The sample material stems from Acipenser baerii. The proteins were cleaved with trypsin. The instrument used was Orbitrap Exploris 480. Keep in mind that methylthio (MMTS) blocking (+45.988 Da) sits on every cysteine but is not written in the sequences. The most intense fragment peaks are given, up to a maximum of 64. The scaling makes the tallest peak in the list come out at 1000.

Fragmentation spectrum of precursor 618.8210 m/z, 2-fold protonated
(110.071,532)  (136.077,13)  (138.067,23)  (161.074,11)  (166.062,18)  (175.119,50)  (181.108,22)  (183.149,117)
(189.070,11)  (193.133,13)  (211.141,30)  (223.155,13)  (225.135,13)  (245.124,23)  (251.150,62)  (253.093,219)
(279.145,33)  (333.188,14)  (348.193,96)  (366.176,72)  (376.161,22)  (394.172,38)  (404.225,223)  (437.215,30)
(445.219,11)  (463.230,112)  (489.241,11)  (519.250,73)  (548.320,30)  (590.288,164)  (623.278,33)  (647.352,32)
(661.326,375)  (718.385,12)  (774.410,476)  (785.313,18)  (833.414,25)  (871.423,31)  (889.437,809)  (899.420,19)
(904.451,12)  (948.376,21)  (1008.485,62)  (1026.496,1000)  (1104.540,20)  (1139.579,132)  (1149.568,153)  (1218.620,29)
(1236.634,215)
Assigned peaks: 175.119 y1+, 333.188 y3+, 404.225 y4+, 519.250 y5+, 590.288 y6+, 661.326 y7+, 774.410 y8+, 889.437 y9+, 445.219 y9++, 1026.496 y10+, 1139.579 y11+, 211.141 b2+, 463.230 b4+, 647.352 b6+, 718.385 b7+, 833.414 b8+, 904.451 b9+, 245.124 y2-NH3+, 871.423 y9-H2O+, 1008.485 y10-H2O+, 193.133 b2-H2O+, 183.149 a2+, 1236.634 parent+, 223.155 internal-LH-CO, 251.150 internal-LH, 253.093 internal-HD, 366.176 internal-LHD, 437.215 internal-HDLA, 110.071 imm(H)
Hits:
1) PLHDLAADAASR	99%
Mods: none
Theoretical neutral mass: 1235.6258 Da
Mass error: +1.3 ppm
Intensity explained: 89%
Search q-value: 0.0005
Observed mass: 1235.627 Da